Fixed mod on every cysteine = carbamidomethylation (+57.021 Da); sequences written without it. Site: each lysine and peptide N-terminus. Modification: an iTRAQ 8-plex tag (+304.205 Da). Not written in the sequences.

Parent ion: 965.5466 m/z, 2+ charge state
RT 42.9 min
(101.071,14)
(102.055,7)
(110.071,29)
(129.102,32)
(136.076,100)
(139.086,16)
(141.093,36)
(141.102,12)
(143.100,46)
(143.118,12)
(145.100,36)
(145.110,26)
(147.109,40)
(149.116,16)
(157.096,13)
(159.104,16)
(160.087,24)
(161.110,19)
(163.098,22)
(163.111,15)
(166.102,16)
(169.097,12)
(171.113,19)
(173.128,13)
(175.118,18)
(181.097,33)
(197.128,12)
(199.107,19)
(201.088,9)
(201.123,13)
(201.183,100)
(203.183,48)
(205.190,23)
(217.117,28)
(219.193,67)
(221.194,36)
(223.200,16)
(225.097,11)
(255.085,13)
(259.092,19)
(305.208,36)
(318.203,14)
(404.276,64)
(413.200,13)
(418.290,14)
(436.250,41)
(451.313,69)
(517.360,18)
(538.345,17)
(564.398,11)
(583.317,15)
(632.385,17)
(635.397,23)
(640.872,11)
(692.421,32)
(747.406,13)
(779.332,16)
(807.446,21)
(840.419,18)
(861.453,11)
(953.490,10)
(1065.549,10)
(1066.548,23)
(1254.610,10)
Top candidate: MFQELEGNLIK [strong]
Chemical formula: C73[13C]14H144N20[15N]2O24S; Calculated monoisotopic mass: 1929.0855 Da; Backbone bonds with an ion: 6 of 10; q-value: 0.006; Source protein: heme oxygenase (biliverdin-producing) (ho1, B0JUC7); Position in protein: 202-212; Species: Microcystis aeruginosa; Observed mass: 1929.079 Da; Order taken from the database: Q3-E4, E6-L9
Peak annotations: 101.07 [imm(Q)] | 102.06 [imm(E)] | 305.21 [intact tag] | 436.25 [b1] | 451.31 [y1] | 564.40 [y2] | 583.32 [b2] | 840.42 [b4] | 953.49 [b5]

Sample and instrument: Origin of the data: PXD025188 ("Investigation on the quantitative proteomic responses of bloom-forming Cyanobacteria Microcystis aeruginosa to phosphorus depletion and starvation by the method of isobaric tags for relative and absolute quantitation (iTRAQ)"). organism=Microcystis aeruginosa. Recorded for this sample: strain: FACHB-905; material: cells; medium: BG-11 with varied phosphorus; time: 7 days; mixed conditions: phosphorus 5.4 mg/L (2 replicates), 0.054 mg/L (3 replicates), 0 mg/L (3 replicates); fraction: SCX fraction 6. Protease used: trypsin. Spectra were acquired by HCD fragmentation; the instrument was Q Exactive HF.